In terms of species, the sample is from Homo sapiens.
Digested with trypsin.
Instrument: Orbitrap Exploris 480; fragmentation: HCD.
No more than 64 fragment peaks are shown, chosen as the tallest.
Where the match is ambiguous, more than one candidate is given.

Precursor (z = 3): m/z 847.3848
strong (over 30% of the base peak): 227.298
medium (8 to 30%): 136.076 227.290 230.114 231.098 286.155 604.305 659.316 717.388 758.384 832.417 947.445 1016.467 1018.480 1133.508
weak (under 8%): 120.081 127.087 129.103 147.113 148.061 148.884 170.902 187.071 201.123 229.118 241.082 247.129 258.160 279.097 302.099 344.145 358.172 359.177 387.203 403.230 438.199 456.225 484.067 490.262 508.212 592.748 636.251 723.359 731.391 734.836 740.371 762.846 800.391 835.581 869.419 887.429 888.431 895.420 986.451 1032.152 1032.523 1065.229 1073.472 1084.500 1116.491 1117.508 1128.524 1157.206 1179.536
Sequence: VWTSGQVEEYDLDADDINSRVE
Est. probability: 0.99
Chemical formula: C108H162N28O43; Calculated mass: 2539.1351 Da; Matched intensity: 49%; Termini: one end was not made by the enzyme
Peak assignments: y10 (1133.508) | y8 (947.445) | y5 (604.305) | y7 (832.417) | immonium Y (136.076) | b7 (758.384) | y6 (717.388) | y9 (1018.480) | b9 (1016.467) | b2 (286.155) | b6 (659.316) | y4 (490.262) | internal YD (279.097) | internal DLD (344.145) | y3 (403.230) | y2-H2O (229.118) | y1 (148.061) | y2 (247.129) | b10 (1179.536) | internal DAD (302.099) | a2 (258.160) | b4-H2O (456.225) | b3 (387.203) | y13++ (762.846) | b8 (887.429) | b7-H2O (740.371) | internal DA (187.071) | y10-NH3 (1116.491) | b8-H2O (869.419)